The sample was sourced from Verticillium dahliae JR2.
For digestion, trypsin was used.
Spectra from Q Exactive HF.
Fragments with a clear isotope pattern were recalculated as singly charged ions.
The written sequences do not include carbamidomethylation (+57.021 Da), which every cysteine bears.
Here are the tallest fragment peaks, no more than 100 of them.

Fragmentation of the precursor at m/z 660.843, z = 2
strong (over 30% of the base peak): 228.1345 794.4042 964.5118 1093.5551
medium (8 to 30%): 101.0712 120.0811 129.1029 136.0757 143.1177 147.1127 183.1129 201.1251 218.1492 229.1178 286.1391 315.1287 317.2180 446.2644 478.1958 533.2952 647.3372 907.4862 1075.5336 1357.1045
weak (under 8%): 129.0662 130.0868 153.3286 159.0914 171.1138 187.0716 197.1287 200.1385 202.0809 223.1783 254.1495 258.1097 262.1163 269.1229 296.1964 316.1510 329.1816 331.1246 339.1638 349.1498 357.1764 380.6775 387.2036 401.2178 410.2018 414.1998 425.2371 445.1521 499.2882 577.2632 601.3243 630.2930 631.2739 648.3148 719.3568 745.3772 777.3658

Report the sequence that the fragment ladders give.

Precursor at m/z 660.843 and 2+, hence neutral mass 1319.671 Da.

y ladder, starting at 19.018 for water plus a proton, read from the C-terminus:
y1 147.1127: +128.0949 = K
y2 218.1492: +71.0365 = A
y3 317.2180: +99.0688 = V
y4 446.2644: +129.0464 = E
y5 533.2952: +87.0308 = S
y6 647.3372: +114.0420 = N
y7 794.4042: +147.0670 = F
y8 907.4862: +113.0820 = L/I
y9 964.5118: +57.0256 = G
y10 1093.5551: +129.0433 = E
MH+ exceeds the last y ion by 227.12, corresponding to possibly A + R, or L/I + N, or Q + V (order not shown)

In the b series, reading runs from the N-terminus and begins at a proton (1.007):
b 129.0662: +128.0589 = possibly Q, or A + G (order not shown)
b 228.1345: +99.0683 = V
b 357.1764: +129.0419 = E
b 414.1998: +57.0234 = G

Result: {128.0589}VEGLFNSEVAK, incomplete where a mass is shown. L stands for leucine or isoleucine, which have the same mass.

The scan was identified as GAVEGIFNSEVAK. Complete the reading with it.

- GA: calculated 128.059, observed 128.0589
The whole peptide comes to 1319.672 Da, against 1319.671 measured.

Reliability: 99%
Peak annotations: 101.0712 is a2; 120.0811 is immonium F; 129.0662 is b2; 129.1029 is y1-H2O; 130.0868 is y1-NH3; 143.1177 is int AV-CO; 147.1127 is y1; 171.1138 is int AV; 187.0716 is int EG; 200.1385 is a3; 201.1251 is y2-NH3; 202.0809 is int NS; 218.1492 is y2; 228.1345 is b3; 229.1178 is int VE; 286.1391 is int VEG; 316.1510 is int SEV; 317.2180 is y3; 329.1816 is a4; 331.1246 is int NSE; 339.1638 is b4-H2O; 349.1498 is int FNS; 357.1764 is b4; 414.1998 is b5; 446.2644 is y4; 478.1958 is int FNSE; 533.2952 is y5; 647.3372 is y6; 794.4042 is y7; 907.4862 is y8; 964.5118 is y9; 1075.5336 is y10-H2O; 1093.5551 is y10